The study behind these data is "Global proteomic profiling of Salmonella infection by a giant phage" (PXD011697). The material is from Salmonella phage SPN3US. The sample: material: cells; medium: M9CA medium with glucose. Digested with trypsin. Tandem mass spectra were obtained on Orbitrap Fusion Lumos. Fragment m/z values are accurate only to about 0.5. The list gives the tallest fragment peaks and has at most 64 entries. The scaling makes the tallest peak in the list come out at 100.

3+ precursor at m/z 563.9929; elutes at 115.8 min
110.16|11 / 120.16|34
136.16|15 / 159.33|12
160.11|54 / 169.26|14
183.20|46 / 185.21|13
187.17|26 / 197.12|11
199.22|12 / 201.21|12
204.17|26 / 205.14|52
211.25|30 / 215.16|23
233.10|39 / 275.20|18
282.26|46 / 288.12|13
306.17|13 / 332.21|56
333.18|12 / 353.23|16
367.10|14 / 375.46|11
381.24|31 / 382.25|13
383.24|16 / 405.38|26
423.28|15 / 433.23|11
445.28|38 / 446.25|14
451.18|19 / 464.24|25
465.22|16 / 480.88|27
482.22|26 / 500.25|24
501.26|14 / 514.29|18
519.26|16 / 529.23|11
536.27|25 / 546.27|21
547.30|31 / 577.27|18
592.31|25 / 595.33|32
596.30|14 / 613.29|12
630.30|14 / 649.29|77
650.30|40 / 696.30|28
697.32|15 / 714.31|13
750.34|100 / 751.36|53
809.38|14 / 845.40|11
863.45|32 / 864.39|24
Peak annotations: 120.16 imm. F | 204.17 y2 | 205.14 a2 | 233.10 b2 | 275.20 y3 | 332.21 y4 | 405.38 b8-H2O^2 | 445.28 y5 | 446.25 y5 M+1 | 514.29 b5 | 592.31 y6 | 595.33 b6-H2O | 596.30 b6-H2O M+1 | 613.29 b6 | 649.29 y7 | 650.30 y7 M+1 | 714.31 b7 | 750.34 y8 | 751.36 y8 M+1 | 863.45 y9
Leading candidate: MTPIAVTLLTGFLGAGK, 0.99
Chemical formula: C78H132N18O21S
Monoisotopic mass: 1688.9535 Da
Mass error: +2.0 ppm
Matched intensity: 45%
Backbone bonds with an ion: 12 of 16
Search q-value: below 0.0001
Order not fixed by the main ion series: M1-T2, P3-A5, G16-K17